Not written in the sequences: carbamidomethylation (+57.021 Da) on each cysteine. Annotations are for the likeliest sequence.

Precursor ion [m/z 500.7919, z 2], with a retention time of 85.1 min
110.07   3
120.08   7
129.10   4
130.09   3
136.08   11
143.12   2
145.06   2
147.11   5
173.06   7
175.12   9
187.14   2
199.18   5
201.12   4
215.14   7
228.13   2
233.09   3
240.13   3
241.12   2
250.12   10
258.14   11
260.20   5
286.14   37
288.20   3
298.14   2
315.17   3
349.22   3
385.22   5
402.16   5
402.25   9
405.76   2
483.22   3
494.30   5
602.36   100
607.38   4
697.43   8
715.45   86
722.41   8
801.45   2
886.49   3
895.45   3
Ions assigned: 175.12 = y1+ +R | 288.20 = y2+ +L | 402.25 = y3+ +N | 602.36 = y5+ +TV | 715.45 = y6+ +L | 173.06 = b2+ +DG | 286.14 = b3+ +L | 385.22 = y3-NH3+ | 697.43 = y6-H2O+ | 349.22 = y6-H2O++ | 405.76 = y7-H2O++ | 145.06 = a2+ | 258.14 = a3+ | 187.14 = int(LT-CO) | 201.12 = int(TV) | 215.14 = int(LT) | 228.13 = int(NL) | 315.17 = int(TVN)
Peptide: DGLLTVNLR
Match confidence: 99%
Modifications: none
Elemental formula: C43H77N13O14
Theoretical neutral mass: 999.5713 Da
Error: -2.0 ppm
Cleavages seen: 6 of 8
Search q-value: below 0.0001
Taxon: Homo sapiens
Neutral mass: 999.569 Da
Stretches of unproven order: D1-G2, T5-V6

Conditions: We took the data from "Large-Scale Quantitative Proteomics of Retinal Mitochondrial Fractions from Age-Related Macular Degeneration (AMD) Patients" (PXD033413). Sampled organism(s): Homo sapiens. Sample details: material: retinal pigment epithelium, organelle-enriched fraction; clinical group: no AMD (Minnesota Grading System stage 1). The digestion used trypsin. For these measurements the instrument was Orbitrap Fusion Lumos.